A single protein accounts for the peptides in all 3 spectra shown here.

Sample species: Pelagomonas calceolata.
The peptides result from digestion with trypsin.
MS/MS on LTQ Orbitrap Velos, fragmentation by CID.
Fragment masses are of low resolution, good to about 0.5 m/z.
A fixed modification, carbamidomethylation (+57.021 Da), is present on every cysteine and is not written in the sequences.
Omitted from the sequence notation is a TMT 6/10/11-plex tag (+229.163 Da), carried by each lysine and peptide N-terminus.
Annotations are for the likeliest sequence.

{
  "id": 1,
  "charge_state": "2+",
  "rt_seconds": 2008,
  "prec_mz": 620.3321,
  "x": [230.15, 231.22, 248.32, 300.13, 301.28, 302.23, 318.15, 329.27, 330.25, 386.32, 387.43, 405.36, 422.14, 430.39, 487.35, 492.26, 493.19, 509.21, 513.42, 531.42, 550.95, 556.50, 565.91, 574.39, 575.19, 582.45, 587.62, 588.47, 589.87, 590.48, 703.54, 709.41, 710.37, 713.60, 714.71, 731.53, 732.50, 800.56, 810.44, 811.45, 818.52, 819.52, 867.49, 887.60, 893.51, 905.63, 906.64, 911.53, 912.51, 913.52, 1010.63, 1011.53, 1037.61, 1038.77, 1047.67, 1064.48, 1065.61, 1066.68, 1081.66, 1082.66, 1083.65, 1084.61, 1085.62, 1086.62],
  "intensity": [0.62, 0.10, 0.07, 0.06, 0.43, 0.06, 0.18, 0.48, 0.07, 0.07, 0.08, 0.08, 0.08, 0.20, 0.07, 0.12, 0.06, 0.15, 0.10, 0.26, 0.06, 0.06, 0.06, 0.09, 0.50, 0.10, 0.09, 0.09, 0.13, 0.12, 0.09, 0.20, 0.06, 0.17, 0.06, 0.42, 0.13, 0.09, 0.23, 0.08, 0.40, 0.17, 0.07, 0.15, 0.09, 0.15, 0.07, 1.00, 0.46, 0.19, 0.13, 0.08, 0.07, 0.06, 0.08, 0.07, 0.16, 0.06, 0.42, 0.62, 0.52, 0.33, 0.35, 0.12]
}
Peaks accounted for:
422.14	y3 +SCR
509.21	y4 +S
709.41	y6 +SI
810.44	y7 +T
911.53	y8 +T
329.27	b1 +V
430.39	b2 +T
531.42	b3 +T
731.53	b5 +SI
818.52	b6 +S
905.63	b7 +S
1065.61	b8 +C
318.15	y2-NH3
492.26	y4-NH3
893.51	y8-H2O
513.42	b3-H2O
713.60	b5-H2O
800.56	b6-H2O
887.60	b7-H2O
1047.67	b8-H2O
301.28	a1
590.48	a4
703.54	a5
1037.61	a8
710.37	y6 isotope
714.71	b5-H2O isotope
732.50	b5 isotope
811.45	y7 isotope
819.52	b6 isotope
906.64	b7 isotope
912.51	y8 isotope
1066.68	b8 isotope
Call: VTTSISSCR
Match probability: 99%

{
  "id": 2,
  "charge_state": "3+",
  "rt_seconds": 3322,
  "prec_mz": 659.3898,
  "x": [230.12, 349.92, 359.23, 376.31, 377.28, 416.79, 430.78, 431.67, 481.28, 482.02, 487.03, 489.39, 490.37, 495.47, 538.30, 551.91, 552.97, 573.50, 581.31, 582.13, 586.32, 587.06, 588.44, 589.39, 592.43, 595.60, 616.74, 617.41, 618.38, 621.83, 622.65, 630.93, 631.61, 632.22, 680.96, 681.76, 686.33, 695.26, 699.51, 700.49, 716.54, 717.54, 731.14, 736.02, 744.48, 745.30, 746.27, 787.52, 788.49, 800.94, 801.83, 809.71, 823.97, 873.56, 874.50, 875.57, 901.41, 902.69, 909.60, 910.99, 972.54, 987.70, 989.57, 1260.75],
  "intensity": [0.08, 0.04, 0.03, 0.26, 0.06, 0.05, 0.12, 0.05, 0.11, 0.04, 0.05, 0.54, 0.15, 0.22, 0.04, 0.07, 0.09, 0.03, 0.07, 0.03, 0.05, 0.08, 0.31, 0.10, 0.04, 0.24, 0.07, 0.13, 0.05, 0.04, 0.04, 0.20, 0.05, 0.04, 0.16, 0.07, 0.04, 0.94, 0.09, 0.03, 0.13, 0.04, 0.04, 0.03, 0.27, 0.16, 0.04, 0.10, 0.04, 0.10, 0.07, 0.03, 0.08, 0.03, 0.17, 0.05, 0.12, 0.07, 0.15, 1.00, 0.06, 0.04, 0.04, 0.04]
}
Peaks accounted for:
376.31	y1 +K
489.39	y2 +L
588.44	y3 +V
716.54	y4 +Q
787.52	y5 +A
874.50	y6 +S
987.70	y7 +I
430.78	b5^2+
989.57	b6 +E
495.47	b6^2+
551.91	b7^2+ +I
595.60	b8^2+ +S
1260.75	b9 +A
630.93	b9^2+
695.26	b10^2+ +Q
744.48	b11^2+ +V
800.94	b12^2+ +L
699.51	y4-NH3
617.41	b3-NH3
972.54	b6-NH3
586.32	b8-H2O^2+
621.83	b9-H2O^2+
377.28	y1 isotope
490.37	y2 isotope
589.39	y3 isotope
618.38	b3-NH3 isotope
700.49	y4-NH3 isotope
717.54	y4 isotope
788.49	y5 isotope
875.57	y6 isotope
Call: TFRPEEISAQVLK
Match probability: 99%

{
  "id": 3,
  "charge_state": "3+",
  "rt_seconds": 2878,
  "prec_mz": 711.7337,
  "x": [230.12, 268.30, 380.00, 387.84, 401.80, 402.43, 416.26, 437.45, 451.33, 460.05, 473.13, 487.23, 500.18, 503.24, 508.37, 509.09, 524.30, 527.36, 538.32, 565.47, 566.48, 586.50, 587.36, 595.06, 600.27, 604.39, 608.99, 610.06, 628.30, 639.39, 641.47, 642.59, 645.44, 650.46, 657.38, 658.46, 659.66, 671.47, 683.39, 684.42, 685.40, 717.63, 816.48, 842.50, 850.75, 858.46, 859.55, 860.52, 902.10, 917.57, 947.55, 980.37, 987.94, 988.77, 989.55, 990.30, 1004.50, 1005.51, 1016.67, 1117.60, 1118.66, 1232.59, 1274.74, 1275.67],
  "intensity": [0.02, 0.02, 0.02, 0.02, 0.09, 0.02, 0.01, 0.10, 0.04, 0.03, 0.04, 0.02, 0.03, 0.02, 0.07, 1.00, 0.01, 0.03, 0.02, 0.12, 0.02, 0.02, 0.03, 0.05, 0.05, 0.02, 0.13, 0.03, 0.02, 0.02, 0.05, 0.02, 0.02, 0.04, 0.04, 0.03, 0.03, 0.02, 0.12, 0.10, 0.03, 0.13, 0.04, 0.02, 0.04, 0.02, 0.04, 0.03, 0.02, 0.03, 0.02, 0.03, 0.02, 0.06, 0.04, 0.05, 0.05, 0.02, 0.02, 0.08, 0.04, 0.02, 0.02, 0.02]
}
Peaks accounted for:
503.24	y4
816.48	y7 +DPT
917.57	y8 +T
1004.50	y9 +S
1117.60	y10 +L
1232.59	y11 +D
401.80	b3^2+ +KTN
1016.67	b5 +VD
509.09	b5^2+
565.47	b6^2+ +L
608.99	b7^2+ +S
659.66	b8^2+ +T
859.55	b12^2+
683.39	y6-H2O
1005.51	y9 isotope
1118.66	y10 isotope
Call: KTNVDLSTDPTSLQR
Match probability: 99%

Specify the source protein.
Heat shock protein 70 (PCAL00307_LOCUS15665, A0A7S4A1B9).

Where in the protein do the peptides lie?
TFRPEEISAQVLK (33-45), KTNVDLSTDPTSLQR (166-180), VTTSISSCR (479-487).

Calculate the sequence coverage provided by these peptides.
Residue count: 37 covered of 518 total (7%).